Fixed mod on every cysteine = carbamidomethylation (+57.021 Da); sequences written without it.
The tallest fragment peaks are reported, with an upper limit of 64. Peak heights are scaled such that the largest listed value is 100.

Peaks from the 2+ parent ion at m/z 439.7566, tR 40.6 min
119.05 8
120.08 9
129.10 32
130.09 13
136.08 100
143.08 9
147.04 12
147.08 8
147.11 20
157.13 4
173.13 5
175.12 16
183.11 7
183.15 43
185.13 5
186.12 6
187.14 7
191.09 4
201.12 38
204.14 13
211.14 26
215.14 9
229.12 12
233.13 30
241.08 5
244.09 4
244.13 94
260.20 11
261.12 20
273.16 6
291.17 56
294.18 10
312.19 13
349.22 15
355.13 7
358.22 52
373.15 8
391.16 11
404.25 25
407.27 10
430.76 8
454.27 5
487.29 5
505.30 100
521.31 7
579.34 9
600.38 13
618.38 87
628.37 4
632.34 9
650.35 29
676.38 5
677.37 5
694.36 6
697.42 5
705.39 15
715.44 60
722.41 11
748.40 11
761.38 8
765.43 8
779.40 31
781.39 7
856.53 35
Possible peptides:
* YPLTISGK, fairly high, 90%
Calculated mass: 877.4909 Da
Explained intensity: 64%
Protein: Medium-chain acyl-CoA ligase ACSF2, mitochondrial (ACSF2, Q96CM8)
Protein positions: 592-599
Stretches of unproven order: none
Fragment matches:
119.05 8 n/a
120.08 9 n/a
129.10 32 y1-H2O
130.09 13 y1-NH3
136.08 100 imm Y
143.08 9 n/a
147.04 12 n/a
147.08 8 n/a
147.11 20 y1
157.13 4 n/a
173.13 5 internal IS-CO
175.12 16 n/a
183.11 7 internal IS-H2O
183.15 43 internal PL-CO
185.13 5 n/a
186.12 6 y2-H2O
187.14 7 internal LT-CO
191.09 4 n/a
201.12 38 internal IS
204.14 13 y2
211.14 26 internal PL
215.14 9 internal LT
229.12 12 n/a
233.13 30 a2
241.08 5 n/a
244.09 4 n/a
244.13 94 n/a
260.20 11 n/a
261.12 20 b2
273.16 6 y3-H2O
291.17 56 y3
294.18 10 internal PLT-H2O
312.19 13 internal PLT
349.22 15 y7-H2O^2
355.13 7 n/a
358.22 52 y7^2
373.15 8 n/a
391.16 11 n/a
404.25 25 y4
407.27 10 n/a
430.76 8 n/a
454.27 5 n/a
487.29 5 y5-H2O
505.30 100 y5
521.31 7 n/a
579.34 9 n/a
600.38 13 y6-H2O
618.38 87 y6
628.37 4 n/a
632.34 9 n/a
650.35 29 n/a
676.38 5 n/a
677.37 5 n/a
694.36 6 n/a
697.42 5 y7-H2O
705.39 15 n/a
715.44 60 y7
722.41 11 n/a
748.40 11 n/a
761.38 8 n/a
765.43 8 n/a
779.40 31 n/a
781.39 7 n/a
856.53 35 n/a

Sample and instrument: The material is from Homo sapiens. Fragmented by HCD.